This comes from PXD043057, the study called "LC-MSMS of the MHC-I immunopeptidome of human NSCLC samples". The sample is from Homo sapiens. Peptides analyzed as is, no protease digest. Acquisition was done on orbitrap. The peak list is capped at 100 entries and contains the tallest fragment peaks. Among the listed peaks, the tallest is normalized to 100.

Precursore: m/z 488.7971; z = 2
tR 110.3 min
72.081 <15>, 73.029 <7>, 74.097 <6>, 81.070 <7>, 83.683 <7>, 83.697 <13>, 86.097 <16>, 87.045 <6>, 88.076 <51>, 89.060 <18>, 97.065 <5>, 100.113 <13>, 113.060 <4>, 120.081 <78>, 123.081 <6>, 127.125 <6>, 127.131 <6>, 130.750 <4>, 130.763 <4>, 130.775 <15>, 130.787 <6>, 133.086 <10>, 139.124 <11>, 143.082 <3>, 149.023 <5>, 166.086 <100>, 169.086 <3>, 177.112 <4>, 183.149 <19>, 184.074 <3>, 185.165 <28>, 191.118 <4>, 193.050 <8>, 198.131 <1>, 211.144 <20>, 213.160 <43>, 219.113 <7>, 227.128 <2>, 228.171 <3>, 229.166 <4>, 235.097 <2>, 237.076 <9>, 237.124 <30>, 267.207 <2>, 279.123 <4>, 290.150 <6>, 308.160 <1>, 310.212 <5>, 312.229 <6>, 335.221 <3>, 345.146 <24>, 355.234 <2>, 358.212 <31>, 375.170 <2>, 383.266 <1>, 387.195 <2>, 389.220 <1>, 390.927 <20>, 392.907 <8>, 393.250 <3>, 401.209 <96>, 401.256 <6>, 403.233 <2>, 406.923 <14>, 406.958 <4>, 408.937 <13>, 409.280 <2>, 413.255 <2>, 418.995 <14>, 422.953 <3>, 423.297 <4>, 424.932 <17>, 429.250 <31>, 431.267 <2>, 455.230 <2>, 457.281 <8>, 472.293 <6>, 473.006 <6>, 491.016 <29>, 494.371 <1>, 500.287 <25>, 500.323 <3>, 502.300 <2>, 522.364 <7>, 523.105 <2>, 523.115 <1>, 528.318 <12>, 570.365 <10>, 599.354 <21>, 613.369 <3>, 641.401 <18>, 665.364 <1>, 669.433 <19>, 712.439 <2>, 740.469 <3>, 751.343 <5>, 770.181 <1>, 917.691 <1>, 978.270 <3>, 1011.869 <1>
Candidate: VLVPIFAAF - high, 99%
Modifications: none; Chemical formula: C51H77N9O10; Error: +0.3 ppm; Share of listed intensity explained: 41%; Species: Homo sapiens; Measured neutral mass: 975.580 Da
Explained peaks: y1 at 166.086; y2 at 237.124; y3 at 308.160; y4 at 455.230; y6 at 665.364; b2 at 213.160; b3 at 312.229; b4 at 409.280; b5 at 522.364; b6 at 669.433; b7 at 740.469; y2-H2O at 219.113; y3-H2O at 290.150; a2 at 185.165; a5 at 494.371; int(LVP) at 310.212; int(PIF) at 358.212; int(IFAA) at 403.233; int(LVPI) at 423.297; int(PIFA) at 429.250; int(VPIF) at 457.281; int(PIFAA) at 500.287; immonium V at 72.081; immonium L/I at 86.097; immonium F at 120.081